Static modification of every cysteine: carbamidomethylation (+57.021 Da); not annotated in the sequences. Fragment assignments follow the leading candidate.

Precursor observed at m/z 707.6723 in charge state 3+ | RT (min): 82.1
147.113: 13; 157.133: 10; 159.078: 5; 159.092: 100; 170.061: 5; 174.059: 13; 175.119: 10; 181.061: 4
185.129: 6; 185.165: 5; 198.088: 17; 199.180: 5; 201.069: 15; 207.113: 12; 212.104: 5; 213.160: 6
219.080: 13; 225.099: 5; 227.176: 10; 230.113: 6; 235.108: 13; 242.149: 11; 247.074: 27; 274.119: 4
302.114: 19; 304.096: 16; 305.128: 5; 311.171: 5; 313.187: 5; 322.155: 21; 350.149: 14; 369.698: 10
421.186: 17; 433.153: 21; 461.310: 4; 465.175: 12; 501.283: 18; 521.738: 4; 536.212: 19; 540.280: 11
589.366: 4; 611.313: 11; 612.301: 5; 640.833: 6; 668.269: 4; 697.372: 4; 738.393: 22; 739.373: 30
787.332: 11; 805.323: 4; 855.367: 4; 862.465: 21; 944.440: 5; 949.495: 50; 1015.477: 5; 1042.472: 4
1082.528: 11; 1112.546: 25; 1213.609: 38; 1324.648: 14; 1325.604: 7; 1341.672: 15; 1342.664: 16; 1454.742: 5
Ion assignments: {"y1 +K": 147.113, "y4 +SVK": 461.310, "y5 +Q": 589.366, "y8 +GSE": 862.465, "y9 +S": 949.495, "y10 +Y": 1112.546, "y11 +T": 1213.609, "y12 +Q": 1341.672, "y13 +I": 1454.742, "b2 +MD": 247.074, "b3 +W": 433.153, "y12-NH3": 1324.648, "a2": 219.080, "int(AI-CO)": 157.133, "int(AI)": 185.129, "int(YA-CO)": 207.113, "int(QT-H2O)": 212.104, "int(QT)": 230.113, "int(YA)": 235.108, "int(IQ)": 242.149, "int(DW-CO)": 274.119, "int(DW)": 302.114, "int(AIQ)": 313.187, "int(WY-CO)": 322.155, "int(WY)": 350.149, "int(WYA)": 421.186, "int(DWY)": 465.175, "int(DWYA)": 536.212, "W immonium": 159.092, "y12 13C": 1342.664}
Proposed sequence: MDWYAIQTYSGSEQSVKK [very high]
Molecular formula: C94H141N23O31S
Monoisotopic mass: 2119.9885 Da
Explained intensity: 64%
Backbone bonds with an ion: 11 of 17
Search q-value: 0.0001
Taxon: Helicobacter pylori
Precursor neutral mass: 2119.995 Da
Order not fixed by the main ion series: M1-D2, Y4-A5, G11-E13, S15-K17

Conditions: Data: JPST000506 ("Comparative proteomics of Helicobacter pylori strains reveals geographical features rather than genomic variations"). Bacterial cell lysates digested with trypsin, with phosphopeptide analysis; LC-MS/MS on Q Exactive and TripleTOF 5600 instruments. Experimental condition: organism: Helicobacter pylori. Digestion protease: trypsin.